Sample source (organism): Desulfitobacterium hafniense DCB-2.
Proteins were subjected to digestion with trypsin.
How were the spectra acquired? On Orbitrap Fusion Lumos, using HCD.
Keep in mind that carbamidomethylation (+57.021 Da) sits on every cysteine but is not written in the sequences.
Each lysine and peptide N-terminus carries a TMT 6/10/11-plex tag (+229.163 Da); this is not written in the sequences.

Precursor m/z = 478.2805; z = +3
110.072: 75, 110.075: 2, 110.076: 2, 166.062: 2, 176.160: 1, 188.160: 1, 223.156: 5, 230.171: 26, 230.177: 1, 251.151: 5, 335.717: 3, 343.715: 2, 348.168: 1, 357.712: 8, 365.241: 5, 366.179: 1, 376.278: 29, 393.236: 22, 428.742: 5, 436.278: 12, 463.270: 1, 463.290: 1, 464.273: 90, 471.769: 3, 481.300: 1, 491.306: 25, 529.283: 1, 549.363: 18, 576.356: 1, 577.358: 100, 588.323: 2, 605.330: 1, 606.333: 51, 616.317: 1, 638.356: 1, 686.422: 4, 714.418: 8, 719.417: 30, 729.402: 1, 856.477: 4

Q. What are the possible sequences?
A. YAIHLDDK (0.99)

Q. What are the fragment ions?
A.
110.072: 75 [Imm-H], 110.075: 2 [?], 110.076: 2 [?], 166.062: 2 [?], 176.160: 1 [?], 188.160: 1 [?], 223.156: 5 [IH-CO internal], 230.171: 26 [whole tag], 230.177: 1 [?], 251.151: 5 [IH internal], 335.717: 3 [?], 343.715: 2 [?], 348.168: 1 [?], 357.712: 8 [b4^2], 365.241: 5 [a1], 366.179: 1 [HLD internal], 376.278: 29 [y1], 393.236: 22 [b1], 428.742: 5 [y5^2], 436.278: 12 [a2], 463.270: 1 [?], 463.290: 1 [?], 464.273: 90 [b2], 471.769: 3 [b6^2], 481.300: 1 [?], 491.306: 25 [y2], 529.283: 1 [b7^2], 549.363: 18 [a3], 576.356: 1 [?], 577.358: 100 [b3], 588.323: 2 [y3-H2O], 605.330: 1 [?], 606.333: 51 [y3], 616.317: 1 [?], 638.356: 1 [?], 686.422: 4 [a4], 714.418: 8 [b4], 719.417: 30 [y4], 729.402: 1 [?], 856.477: 4 [y5]

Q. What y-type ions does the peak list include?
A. y1, y2, y3, y4 and y5.

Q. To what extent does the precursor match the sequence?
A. Error +4.8 ppm vs. calculated m/z 478.2782.